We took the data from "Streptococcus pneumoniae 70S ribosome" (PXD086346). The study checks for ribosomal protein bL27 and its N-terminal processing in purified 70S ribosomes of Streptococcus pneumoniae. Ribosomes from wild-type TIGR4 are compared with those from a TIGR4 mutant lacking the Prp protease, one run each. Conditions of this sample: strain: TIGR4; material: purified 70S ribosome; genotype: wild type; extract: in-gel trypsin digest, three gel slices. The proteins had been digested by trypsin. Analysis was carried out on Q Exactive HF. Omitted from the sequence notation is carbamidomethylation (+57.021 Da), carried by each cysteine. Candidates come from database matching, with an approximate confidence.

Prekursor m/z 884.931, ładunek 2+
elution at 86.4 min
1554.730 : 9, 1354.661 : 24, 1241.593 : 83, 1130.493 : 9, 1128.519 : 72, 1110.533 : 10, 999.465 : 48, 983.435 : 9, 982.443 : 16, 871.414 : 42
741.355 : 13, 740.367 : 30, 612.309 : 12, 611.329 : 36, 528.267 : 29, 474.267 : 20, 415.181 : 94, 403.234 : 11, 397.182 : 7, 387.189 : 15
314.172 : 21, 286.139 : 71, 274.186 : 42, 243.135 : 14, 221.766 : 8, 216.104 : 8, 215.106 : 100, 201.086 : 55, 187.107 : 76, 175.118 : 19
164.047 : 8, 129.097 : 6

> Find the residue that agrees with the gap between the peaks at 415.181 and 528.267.
A difference of 113.086 is observed; it matches leucine or isoleucine (L/I), residue mass 113.084.

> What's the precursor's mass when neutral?
Taking the proton mass 1.00728 off the m/z and then multiplying by 2 gives 1767.847 Da.

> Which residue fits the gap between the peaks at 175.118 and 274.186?
The difference is 99.068, which corresponds to valine (V), residue mass 99.068.

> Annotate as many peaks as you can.
175.118 = y1 | 274.186 = y2 | 403.234 = y3 | 474.267 = y4 | 611.329 = y5 | 740.367 = y6 | 871.414 = y7 | 999.465 = y8 | 1128.519 = y9 | 1241.593 = y10 | 1354.661 = y11 | 1554.730 = y13 | 215.106 = b2 | 286.139 = b3 | 415.181 = b4 | 528.267 = b5 | 982.443 = y8-NH3 | 187.107 = a2 | 387.189 = a4 | 201.086 = int AE | 243.135 = int EI | 314.172 = int AEI

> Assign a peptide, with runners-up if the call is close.
DVAEILEQMEHAEVR
Match probability: 99%
Alternatives: n/a

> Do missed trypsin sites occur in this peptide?
Missed cleavages: none.

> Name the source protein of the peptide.
Polyribonucleotide nucleotidyltransferase (pnp, Q97S28), residues 295 to 309.

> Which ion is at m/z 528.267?
m/z 528.267 corresponds to b5, i.e. the first 5 residues (DVAEI), charge 1+.

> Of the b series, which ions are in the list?
b2, b3, b4 and b5.